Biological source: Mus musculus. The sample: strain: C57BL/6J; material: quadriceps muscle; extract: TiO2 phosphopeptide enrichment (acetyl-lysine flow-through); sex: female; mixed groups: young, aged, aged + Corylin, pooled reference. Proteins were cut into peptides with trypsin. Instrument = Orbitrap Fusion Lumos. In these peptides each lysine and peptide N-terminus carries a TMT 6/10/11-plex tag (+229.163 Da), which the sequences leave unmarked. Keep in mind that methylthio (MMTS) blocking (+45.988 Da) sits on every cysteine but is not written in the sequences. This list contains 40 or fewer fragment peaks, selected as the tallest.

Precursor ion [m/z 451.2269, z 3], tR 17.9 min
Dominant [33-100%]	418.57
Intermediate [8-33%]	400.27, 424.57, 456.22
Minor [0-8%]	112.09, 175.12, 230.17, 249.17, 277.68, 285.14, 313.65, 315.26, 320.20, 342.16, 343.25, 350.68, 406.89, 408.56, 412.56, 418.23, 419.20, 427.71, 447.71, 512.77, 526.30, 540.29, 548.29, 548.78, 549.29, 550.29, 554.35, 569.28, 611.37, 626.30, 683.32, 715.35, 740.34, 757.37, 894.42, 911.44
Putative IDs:
- LGPGGGGS[Phospho]RER (confidence 0.99)
Formula: C49[13C]4H92N18[15N]O20P; Explained intensity: 67%; Backbone bonds with an ion: 5 of 10; Organism: Mus musculus; Order not fixed by the main ion series: P3-G4, G6-E10
Fragment annotation:
175.12 → y1
343.25 → b1
400.27 → b2
554.35 → b4
611.37 → b5
350.68 → y7-98(2+)
757.37 → y8-98
427.71 → y9-98(2+)
911.44 → y10-98
456.22 → y10-98(2+)
540.29 → b10-98(2+)
315.26 → a1
418.57 → parent-98(3+)
112.09 → immonium R-17
230.17 → cleaved tag